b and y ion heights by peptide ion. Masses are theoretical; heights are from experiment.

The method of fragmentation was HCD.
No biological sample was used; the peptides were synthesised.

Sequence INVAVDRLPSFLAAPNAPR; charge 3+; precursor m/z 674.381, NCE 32
175.119 3 y1
228.134 98 b2
272.172 6 y2
277.656 24 y5²⁺
313.174 5 y6²⁺
327.203 23 b3
343.209 4 y3
398.240 7 b4
457.252 8 y4
533.306 2 b10²⁺
554.305 95 y5
570.812 2 y11²⁺
606.840 7 b11²⁺
625.342 42 y6
627.354 2 y12²⁺
663.382 3 b12²⁺
696.379 69 y7
698.901 1 b13²⁺
705.404 18 y13²⁺
762.918 21 y14²⁺
768.436 7 b7
809.463 15 y8
812.452 45 y15²⁺
839.967 2 b16²⁺
847.970 100 y16²⁺
881.520 9 b8
897.505 68 y17²⁺
954.526 26 y18²⁺
956.531 4 y9
1043.563 4 y10
1065.605 6 b10
1140.616 8 y11
1212.674 13 b11
1253.700 2 y12
1325.758 2 b12
1396.795 1 b13
1467.832 2 b14

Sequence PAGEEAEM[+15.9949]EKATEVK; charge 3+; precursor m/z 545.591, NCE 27
147.113 15 y1
169.097 23 b2
226.119 4 b3
246.181 43 y2
355.161 6 b4
476.244 6 y8²⁺
484.204 6 b5
540.766 4 y9²⁺
547.309 9 y5
555.241 6 b6
576.284 9 y10²⁺
580.250 2 b11²⁺
630.774 4 b12²⁺
640.806 13 y11²⁺
675.404 2 y6
684.284 6 b7
695.296 23 b13²⁺
705.327 6 y12²⁺
733.838 100 y13²⁺
744.830 4 b14²⁺
769.356 79 y14²⁺
804.446 2 y7
951.482 2 y8
960.362 4 b9

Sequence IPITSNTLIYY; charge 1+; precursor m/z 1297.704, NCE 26
211.144 2 b2
324.228 1 b3
345.145 1 y2
425.276 4 b4
512.308 3 b5
626.351 10 b6
727.398 39 b7
840.483 85 b8
953.567 100 b9
974.483 3 y8
1116.630 33 b10
1184.620 2 y10

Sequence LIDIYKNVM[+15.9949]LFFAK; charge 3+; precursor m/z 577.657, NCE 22
227.175 18 b2
342.202 6 b3
557.310 2 y9²⁺
625.371 1 y5
638.842 12 y10²⁺
695.384 8 y11²⁺
752.897 100 y12²⁺
772.406 1 y6
809.439 7 y13²⁺
985.518 1 y8

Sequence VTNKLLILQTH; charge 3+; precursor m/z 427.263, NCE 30
129.066 7 y2²⁺
156.077 91 y1
201.123 42 b2
249.637 14 y4²⁺
257.124 98 y2
385.183 36 y3
483.311 18 y8²⁺
498.267 100 y4
556.345 61 b5
590.856 23 y10²⁺
611.351 53 y5
669.429 58 b6
724.435 53 y6
837.519 20 y7

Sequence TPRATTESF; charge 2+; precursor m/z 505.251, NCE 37
166.086 100 y1
199.108 2 b2
253.118 45 y2
355.209 5 b3
379.196 2 b7²⁺
422.712 2 b8²⁺
426.246 4 b4
527.294 12 b5
628.341 23 b6
757.384 62 b7
811.394 2 y7
844.416 20 b8
908.447 2 y8